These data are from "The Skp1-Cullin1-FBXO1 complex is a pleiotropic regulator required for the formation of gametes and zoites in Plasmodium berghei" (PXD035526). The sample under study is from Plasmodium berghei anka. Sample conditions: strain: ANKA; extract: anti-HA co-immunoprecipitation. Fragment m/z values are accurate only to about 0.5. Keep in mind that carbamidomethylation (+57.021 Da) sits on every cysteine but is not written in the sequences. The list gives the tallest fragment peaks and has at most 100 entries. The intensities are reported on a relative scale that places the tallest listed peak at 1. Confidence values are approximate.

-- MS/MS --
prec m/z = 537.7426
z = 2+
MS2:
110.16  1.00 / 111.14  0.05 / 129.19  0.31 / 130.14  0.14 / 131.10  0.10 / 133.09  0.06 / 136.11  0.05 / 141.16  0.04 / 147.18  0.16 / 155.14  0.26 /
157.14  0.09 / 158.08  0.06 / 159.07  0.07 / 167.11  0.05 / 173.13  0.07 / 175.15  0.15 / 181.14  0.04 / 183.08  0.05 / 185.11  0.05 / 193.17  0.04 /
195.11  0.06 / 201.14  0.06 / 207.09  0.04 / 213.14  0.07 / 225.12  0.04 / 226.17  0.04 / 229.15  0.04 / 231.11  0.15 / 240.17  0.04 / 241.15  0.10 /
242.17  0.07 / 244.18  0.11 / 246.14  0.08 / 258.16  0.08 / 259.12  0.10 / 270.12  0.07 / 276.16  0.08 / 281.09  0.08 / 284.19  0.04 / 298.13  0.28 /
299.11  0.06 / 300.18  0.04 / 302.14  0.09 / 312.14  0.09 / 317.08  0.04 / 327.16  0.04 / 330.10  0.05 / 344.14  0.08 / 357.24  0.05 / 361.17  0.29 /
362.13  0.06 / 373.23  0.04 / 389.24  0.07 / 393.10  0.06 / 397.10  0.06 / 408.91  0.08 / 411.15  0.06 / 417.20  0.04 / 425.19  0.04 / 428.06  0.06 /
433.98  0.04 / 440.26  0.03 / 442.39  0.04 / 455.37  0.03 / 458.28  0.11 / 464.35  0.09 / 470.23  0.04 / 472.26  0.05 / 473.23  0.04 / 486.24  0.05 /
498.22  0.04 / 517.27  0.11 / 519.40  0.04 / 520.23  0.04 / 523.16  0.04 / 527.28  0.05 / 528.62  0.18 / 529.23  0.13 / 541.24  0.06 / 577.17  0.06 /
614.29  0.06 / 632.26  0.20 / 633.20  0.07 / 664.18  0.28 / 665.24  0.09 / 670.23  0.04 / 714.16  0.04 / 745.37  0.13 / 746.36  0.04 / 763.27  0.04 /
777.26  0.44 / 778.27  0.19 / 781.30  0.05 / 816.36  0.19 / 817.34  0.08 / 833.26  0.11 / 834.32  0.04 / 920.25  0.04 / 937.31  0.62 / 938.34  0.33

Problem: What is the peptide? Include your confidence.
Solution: HCISSEWR
Est. probability: 99%

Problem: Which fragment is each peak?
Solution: 157.14 = y1-H2O | 159.07 = imm. W | 175.15 = y1 | 270.12 = a2 | 298.13 = b2 | 344.14 = y2-NH3 | 361.17 = y2 | 362.13 = y2+i | 393.10 = b3-H2O | 411.15 = b3 | 498.22 = b4 | 528.62 = parent-H2O²⁺ | 577.17 = y4 | 664.18 = y5 | 665.24 = y5+i | 714.16 = b6 | 777.26 = y6 | 778.27 = y6+i | 937.31 = y7 | 938.34 = y7+i